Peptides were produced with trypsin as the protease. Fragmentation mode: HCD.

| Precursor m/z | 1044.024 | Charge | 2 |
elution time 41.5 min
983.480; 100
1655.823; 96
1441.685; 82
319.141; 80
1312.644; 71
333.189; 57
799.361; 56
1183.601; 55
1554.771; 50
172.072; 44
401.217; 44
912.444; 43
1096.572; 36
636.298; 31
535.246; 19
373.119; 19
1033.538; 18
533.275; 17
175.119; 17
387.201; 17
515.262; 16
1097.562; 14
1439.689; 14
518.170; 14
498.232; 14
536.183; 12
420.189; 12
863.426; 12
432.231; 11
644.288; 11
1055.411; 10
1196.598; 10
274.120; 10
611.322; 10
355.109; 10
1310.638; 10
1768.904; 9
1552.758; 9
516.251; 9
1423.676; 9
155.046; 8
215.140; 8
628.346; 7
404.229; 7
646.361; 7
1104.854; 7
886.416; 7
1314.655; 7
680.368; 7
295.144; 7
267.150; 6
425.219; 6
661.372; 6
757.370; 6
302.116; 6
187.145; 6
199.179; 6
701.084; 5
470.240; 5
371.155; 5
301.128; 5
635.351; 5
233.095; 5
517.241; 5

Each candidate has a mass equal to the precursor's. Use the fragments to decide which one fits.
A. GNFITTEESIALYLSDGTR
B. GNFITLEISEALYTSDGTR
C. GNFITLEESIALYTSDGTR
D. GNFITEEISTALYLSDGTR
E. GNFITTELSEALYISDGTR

C (GNFITLEESIALYTSDGTR). Looking at matched b and y ions, we get 11 for A, 17 for B, 19 for C, 13 for D and 11 for E.

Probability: 99%
Peak annotations:
ion	m/z
y9	983.480
y15	1655.823
y13	1441.685
b3	319.141
y12	1312.644
y3	333.189
y7	799.361
y11	1183.601
y14	1554.771
b2	172.072
y8	912.444
y10	1096.572
y6	636.298
y5	535.246
b5	533.275
y1	175.119
b5-H2O	515.262
b4	432.231
y16	1768.904
b5-NH3	516.251
y13-H2O	1423.676
b2-NH3	155.046
internal IT	215.140
b6-H2O	628.346
a4	404.229
b6	646.361
b3-NH3	302.116
internal IT-CO	187.145
b3-H2O	301.128
y5-H2O	517.241